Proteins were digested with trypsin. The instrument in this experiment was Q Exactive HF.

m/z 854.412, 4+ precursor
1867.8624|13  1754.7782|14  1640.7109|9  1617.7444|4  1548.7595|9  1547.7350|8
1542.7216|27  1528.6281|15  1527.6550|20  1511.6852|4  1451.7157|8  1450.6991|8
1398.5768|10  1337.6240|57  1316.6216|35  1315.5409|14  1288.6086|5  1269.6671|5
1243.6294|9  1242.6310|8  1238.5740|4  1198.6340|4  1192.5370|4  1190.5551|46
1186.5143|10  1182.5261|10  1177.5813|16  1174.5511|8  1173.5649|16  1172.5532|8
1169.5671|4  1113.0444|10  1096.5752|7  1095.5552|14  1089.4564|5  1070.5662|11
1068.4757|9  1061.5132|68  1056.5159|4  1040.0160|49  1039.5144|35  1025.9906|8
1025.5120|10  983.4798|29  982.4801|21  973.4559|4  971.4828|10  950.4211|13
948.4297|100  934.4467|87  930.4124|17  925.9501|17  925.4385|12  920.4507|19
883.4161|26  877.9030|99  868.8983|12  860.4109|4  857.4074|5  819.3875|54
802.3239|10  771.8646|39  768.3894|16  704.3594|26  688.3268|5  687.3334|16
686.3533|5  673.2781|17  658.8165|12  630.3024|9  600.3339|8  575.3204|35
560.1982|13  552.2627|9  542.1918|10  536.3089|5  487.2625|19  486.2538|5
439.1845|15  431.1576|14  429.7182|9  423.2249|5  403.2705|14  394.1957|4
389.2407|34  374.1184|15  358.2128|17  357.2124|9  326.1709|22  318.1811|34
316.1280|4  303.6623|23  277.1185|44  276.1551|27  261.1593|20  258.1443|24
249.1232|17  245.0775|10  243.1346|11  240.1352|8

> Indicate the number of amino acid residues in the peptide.
28 residues in total.

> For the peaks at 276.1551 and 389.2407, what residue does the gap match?
The gap comes to 113.0856. The residue that fits is leucine or isoleucine (L/I), residue mass 113.0841.

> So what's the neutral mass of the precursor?
Using (m/z − 1.00728) × 4, the mass is 3413.619 Da.

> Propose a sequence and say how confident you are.
VKEGSADYRYFPEPDLPIFEIEDEWIEK, 0.99

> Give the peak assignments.
243.1346 = internal-EI | 245.0775 = internal-ED | 249.1232 = internal-FE-28 | 258.1443 = y2-18 | 261.1593 = internal-IF | 276.1551 = y2 | 277.1185 = internal-FE | 316.1280 = internal-EW | 326.1709 = internal-PDL | 357.2124 = b3 | 358.2128 = internal-PIF | 374.1184 = internal-EDE | 389.2407 = y3 | 423.2249 = internal-PDLP | 431.1576 = internal-DEW | 439.1845 = internal-PEPD | 536.3089 = internal-PDLPI | 552.2627 = internal-PEPDL | 560.1982 = internal-EDEW | 575.3204 = y4 | 600.3339 = internal-PIFEI | 630.3024 = internal-YRYF | 658.8165 = b11^2+ | 686.3533 = y5-18 | 687.3334 = b7 | 704.3594 = y5 | 771.8646 = b13^2+ | 819.3875 = y6 | 868.8983 = b15-18^2+ | 877.9030 = b15^2+ | 925.4385 = b16-18^2+ | 930.4124 = y7-18 | 934.4467 = b16^2+ | 948.4297 = y7 | 1039.5144 = b18^2+ | 1040.0160 = b18^2+ M+1 | 1061.5132 = y8 | 1113.0444 = b19^2+ | 1169.5671 = b10 | 1172.5532 = y9-18 | 1190.5551 = y9 | 1316.6216 = b11 | 1337.6240 = y10 | 1450.6991 = y11 | 1542.7216 = b13

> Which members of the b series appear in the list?
b3, b7, b10, b11, b13, b15, b16, b18 and b19.

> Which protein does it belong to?
Aspartyl/glutamyl-tRNA(Asn/Gln) amidotransferase subunit B (gatB, Q8DSG6), residues 262 to 289.